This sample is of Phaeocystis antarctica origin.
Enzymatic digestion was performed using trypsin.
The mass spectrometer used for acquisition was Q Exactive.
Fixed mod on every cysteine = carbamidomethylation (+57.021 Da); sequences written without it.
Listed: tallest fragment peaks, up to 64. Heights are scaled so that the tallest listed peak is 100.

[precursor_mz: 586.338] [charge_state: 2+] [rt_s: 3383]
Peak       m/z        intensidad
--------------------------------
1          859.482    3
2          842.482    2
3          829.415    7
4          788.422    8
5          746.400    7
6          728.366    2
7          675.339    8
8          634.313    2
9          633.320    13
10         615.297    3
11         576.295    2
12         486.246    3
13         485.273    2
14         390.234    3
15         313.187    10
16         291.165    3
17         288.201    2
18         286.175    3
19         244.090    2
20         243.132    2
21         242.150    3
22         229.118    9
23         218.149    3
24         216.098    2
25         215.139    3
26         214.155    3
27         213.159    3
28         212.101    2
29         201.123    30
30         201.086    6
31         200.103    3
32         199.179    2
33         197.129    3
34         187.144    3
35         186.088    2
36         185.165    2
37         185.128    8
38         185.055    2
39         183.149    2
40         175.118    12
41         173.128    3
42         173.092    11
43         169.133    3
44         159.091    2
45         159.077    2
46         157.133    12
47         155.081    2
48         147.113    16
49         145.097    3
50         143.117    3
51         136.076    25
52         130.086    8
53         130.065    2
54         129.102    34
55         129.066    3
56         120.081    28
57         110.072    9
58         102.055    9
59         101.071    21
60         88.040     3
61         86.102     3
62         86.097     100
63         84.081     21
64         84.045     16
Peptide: AIQILGGEVGSK (secure, 99%)
Chemical formula: C51H90N14O17
Calculated monoisotopic mass: 1170.6608 Da
Matched intensity: 55%
From protein: fumarate hydratase (PANT1444_LOCUS7463, A0A7S0HHY4)
Neutral mass: 1170.661 Da
Order not fixed by the main ion series: A1-I2, G7-E8, G10-S11
Labelled peaks:
84.045 imm. E-H2O
84.081 imm. K-NH3
86.097 imm. L/I
101.071 imm. Q
102.055 imm. E
129.102 y1-H2O
130.086 y1-NH3
147.113 y1
157.133 a2
185.128 b2
244.090 internal-GGE
291.165 y3
313.187 b3
390.234 y4
485.273 y10-H2O++
576.295 y6
633.320 y7
746.400 y8
859.482 y9